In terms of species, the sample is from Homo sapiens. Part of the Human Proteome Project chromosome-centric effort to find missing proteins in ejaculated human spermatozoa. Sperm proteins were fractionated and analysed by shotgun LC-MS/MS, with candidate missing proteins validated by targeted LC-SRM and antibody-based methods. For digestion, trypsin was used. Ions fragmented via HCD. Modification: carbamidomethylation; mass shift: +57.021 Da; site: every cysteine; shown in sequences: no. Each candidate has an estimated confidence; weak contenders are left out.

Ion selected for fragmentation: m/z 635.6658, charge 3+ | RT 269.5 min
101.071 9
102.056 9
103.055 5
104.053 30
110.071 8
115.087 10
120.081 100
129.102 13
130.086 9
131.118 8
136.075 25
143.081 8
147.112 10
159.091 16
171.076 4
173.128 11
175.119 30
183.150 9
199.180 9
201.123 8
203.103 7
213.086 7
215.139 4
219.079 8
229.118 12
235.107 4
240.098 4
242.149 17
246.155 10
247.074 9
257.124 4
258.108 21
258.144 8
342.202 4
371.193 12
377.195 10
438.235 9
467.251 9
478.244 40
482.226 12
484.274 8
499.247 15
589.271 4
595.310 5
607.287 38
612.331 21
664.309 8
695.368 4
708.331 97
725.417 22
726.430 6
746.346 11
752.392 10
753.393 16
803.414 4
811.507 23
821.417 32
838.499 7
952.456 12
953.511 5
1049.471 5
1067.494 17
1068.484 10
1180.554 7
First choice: LQQELLIDMLTETMAR
Probability correct: 99%
Modifications: none
Chemical formula: C81H141N21O27S2
Monoisotopic mass: 1903.9747 Da
Precursor error: +0.4 ppm
Share of listed intensity explained: 59%
Protein's organism: Homo sapiens
Residues the ladder does not order: L1-Q2, Q3-E4
Ion assignments: 101.071 -> Imm-Q; 102.056 -> Imm-E; 104.053 -> Imm-M; 175.119 -> y1; 201.123 -> internal ID-CO; 215.139 -> internal LT; 219.079 -> internal DM-CO; 229.118 -> internal ID; 240.098 -> internal QE-H2O; 242.149 -> b2; 246.155 -> y2; 247.074 -> internal DM; 257.124 -> internal QQ; 258.108 -> internal QE; 342.202 -> internal LID; 371.193 -> internal QEL; 377.195 -> y3; 478.244 -> y4; 482.226 -> b4-NH3; 484.274 -> internal QELL; 499.247 -> b4; 589.271 -> y5-H2O; 595.310 -> b5-NH3; 607.287 -> y5; 612.331 -> b5; 695.368 -> y12-NH3 2+; 708.331 -> y6; 725.417 -> b6; 803.414 -> y7-H2O; 821.417 -> y7; 838.499 -> b7; 952.456 -> y8; 1049.471 -> y9-H2O; 1067.494 -> y9; 1180.554 -> y10